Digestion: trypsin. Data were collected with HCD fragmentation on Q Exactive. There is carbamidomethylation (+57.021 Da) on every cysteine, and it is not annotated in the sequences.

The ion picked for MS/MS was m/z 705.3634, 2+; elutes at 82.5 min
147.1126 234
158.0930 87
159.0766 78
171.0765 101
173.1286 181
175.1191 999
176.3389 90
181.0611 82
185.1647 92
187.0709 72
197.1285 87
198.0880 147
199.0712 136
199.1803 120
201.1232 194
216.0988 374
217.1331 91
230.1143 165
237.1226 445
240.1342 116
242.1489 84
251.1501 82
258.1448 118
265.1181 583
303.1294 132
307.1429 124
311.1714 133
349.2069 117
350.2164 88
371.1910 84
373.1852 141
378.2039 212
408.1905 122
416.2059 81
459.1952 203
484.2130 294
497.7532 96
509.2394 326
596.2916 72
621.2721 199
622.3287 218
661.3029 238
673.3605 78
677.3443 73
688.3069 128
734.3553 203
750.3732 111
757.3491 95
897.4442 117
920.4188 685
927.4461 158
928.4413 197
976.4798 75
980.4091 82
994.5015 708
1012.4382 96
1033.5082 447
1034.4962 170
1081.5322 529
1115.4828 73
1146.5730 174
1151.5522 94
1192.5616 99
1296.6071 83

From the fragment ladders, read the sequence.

A precursor at m/z 705.3634 with charge 2+ means a neutral mass of 1408.712 Da.

Reading from the C-terminal end, the y series starts at water plus a proton (19.018):
y1 147.1126: +128.0948 = K
y2 307.1429: +160.0303 = C(+57.02)
y3 408.1905: +101.0476 = T
y4 509.2394: +101.0489 = T
y5 622.3287: +113.0893 = L/I
y6 750.3732: +128.0445 = Q
y7 897.4442: +147.0710 = F
y8 994.5015: +97.0573 = P
y9 1081.5322: +87.0307 = S
Whole peptide (MH+) minus the last y ion: 328.19 = a gap (residues unknown)

Combined: [328.19 Da]SPFQLTTCK. These steps give only the mass of each gap. L = Leu or Ile.

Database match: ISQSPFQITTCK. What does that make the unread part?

- ISQ: calculated 328.175, observed 328.19
Its calculated mass is 1408.702 Da, and the precursor gives 1408.712.

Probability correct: 0.90
Peak identities: 994.5015: y8+ | 1081.5322: y9+ | 509.2394: y4+ | 147.1126: y1+ | 622.3287: y5+ | 201.1232: b2+ | 173.1286: a2+ | 373.1852: internal PFQ | 311.1714: b3-H2O+ | 303.1294: internal SQS | 307.1429: y2+ | 408.1905: y3+ | 897.4442: y7+ | 750.3732: y6+ | 1192.5616: y10-NH3+ | 497.7532: y8++ | 976.4798: y8-H2O+ | 596.2916: y10-H2O++